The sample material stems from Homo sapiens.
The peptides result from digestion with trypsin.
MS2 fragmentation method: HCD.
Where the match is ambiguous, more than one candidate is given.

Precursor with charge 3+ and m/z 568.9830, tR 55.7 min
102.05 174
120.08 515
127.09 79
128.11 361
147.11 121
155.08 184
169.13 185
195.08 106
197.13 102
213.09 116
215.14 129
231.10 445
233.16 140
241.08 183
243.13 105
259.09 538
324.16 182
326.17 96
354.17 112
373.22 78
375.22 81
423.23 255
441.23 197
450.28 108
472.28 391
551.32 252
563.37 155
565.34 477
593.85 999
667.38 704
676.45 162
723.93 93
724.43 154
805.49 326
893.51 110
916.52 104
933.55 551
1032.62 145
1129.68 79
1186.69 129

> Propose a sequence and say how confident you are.
  EEIFGPVQEILRFK (99%)

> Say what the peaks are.
a1 102.05
F immonium 120.08
internal GP-28 127.09
y1 147.11
internal GP 155.08
internal PV-28 169.13
internal PV 197.13
internal EI-28 215.14
a2 231.10
b2-18 241.08
internal EI 243.13
b2 259.09
b3-18 354.17
y3 450.28
y4 563.37
y9(2+) 565.34
y10(2+) 593.85
y11(2+) 667.38
y5 676.45
y12(2+) 723.93
y12(2+)+i 724.43
y6 805.49
y7-17 916.52
y7 933.55
y8 1032.62
y9 1129.68
y10 1186.69

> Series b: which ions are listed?
b2.